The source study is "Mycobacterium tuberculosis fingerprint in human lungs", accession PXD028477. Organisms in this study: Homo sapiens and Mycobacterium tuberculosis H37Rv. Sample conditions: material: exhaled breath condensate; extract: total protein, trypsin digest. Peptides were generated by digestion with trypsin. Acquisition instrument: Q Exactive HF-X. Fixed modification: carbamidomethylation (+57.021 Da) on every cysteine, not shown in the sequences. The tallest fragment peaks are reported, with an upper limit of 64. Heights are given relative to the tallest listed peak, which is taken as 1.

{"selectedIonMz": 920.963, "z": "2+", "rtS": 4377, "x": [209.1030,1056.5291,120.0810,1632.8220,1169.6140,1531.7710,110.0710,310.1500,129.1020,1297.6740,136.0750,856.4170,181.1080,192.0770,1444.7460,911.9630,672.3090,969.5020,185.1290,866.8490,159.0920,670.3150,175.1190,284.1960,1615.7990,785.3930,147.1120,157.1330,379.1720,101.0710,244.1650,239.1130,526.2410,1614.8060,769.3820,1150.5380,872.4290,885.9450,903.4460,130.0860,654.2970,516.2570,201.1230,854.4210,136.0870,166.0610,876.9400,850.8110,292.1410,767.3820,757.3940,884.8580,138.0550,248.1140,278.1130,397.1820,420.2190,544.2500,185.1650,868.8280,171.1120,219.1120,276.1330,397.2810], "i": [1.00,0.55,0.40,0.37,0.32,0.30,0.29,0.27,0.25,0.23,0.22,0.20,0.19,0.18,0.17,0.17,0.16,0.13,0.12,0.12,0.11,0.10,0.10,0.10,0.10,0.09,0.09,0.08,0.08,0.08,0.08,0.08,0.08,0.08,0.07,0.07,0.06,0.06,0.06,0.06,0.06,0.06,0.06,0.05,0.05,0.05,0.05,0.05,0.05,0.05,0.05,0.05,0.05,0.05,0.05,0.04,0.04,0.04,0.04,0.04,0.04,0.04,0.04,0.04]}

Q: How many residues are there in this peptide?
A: It contains 17 residues.

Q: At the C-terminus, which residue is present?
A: That is arginine (R).

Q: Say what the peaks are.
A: y1 +R (175.1190), y4 +TGS (420.2190), y6 +SY (670.3150), y7 +V (769.3820), y8 +S (856.4170), y9 +L (969.5020), y10 +S (1056.5291), y11 +I (1169.6140), y12 +Q (1297.6740), y13 +F (1444.7460), y14 +S (1531.7710), y15 +T (1632.8220), b2 +AH (209.1030), b3 +T (310.1500), b4 +S (397.1820), b5 +F (544.2500), b6 +Q (672.3090), b7 +I (785.3930), b8 +S (872.4290), y15-H2O (1614.8060), y15-NH3 (1615.7990), b3-H2O (292.1410), b4-H2O (379.1720), b5-H2O (526.2410), b6-H2O (654.2970), b7-H2O (767.3820), b8-H2O (854.4210), a2 (181.1080), a5 (516.2570), a7 (757.3940), p-H2O++ (911.9630), internal-IS (201.1230), internal-HT (239.1130), internal-FQ (276.1330), imm(Q) (101.0710), imm(H) (110.0710), imm(F) (120.0810), imm(Y) (136.0750)

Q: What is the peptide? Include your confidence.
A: AHTSFQISLSVSYTGSR (confidence 0.99)